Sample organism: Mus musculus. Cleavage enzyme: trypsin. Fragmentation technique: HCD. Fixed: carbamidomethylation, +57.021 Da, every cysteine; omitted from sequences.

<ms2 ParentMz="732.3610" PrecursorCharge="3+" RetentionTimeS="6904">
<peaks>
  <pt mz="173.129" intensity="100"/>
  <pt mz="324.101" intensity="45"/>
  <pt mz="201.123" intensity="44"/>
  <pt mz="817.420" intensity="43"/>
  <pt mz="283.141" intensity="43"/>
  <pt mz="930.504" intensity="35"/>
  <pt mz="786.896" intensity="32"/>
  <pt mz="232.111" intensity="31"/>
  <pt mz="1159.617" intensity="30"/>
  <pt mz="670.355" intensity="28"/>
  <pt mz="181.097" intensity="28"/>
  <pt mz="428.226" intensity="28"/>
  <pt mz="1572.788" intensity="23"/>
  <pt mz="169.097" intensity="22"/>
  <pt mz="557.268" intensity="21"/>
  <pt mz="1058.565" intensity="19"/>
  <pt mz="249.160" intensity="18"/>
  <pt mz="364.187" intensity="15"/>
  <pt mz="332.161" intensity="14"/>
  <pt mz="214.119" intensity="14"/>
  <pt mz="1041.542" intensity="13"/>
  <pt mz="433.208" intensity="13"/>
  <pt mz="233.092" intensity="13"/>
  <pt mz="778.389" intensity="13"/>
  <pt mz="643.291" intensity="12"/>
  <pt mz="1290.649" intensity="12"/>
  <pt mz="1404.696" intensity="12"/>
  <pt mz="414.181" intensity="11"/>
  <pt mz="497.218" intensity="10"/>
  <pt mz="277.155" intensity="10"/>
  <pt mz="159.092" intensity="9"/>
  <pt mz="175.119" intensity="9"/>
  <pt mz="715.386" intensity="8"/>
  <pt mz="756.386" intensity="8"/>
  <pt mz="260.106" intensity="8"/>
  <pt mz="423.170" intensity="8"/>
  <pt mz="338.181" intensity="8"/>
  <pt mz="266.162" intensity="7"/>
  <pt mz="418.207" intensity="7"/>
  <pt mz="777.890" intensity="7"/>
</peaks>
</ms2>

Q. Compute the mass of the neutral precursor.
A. 2194.061 Da, calculated as (m/z − 1.00728) × 3.

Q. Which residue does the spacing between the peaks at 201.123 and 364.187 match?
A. The residue mass of tyrosine (Y) is 163.063, which matches the gap of 163.064.

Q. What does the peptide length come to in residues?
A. 19 residues.

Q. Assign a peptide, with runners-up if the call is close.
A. SLYCVPANMTQLFLESGHK (99%)

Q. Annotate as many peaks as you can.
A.
| m/z | ion |
|---|---|
| 169.10 | int PA |
| 173.13 | a2 |
| 201.12 | b2 |
| 232.11 | int CV-CO |
| 249.16 | int LY-CO |
| 260.11 | int CV |
| 266.16 | y2-H2O |
| 277.16 | int LY |
| 283.14 | int PAN |
| 324.10 | int YC |
| 364.19 | b3 |
| 414.18 | int PANM |
| 423.17 | int YCV |
| 428.23 | y4 |
| 557.27 | y5 |
| 643.29 | int PANMTQ |
| 670.36 | y6 |
| 777.89 | y14-H2O(2+) |
| 778.39 | y14-NH3(2+) |
| 786.90 | y14(2+) |
| 817.42 | y7 |
| 930.50 | y8 |
| 1041.54 | y9-NH3 |
| 1058.57 | y9 |
| 1159.62 | y10 |
| 1290.65 | y11 |
| 1404.70 | y12 |
| 1572.79 | y14 |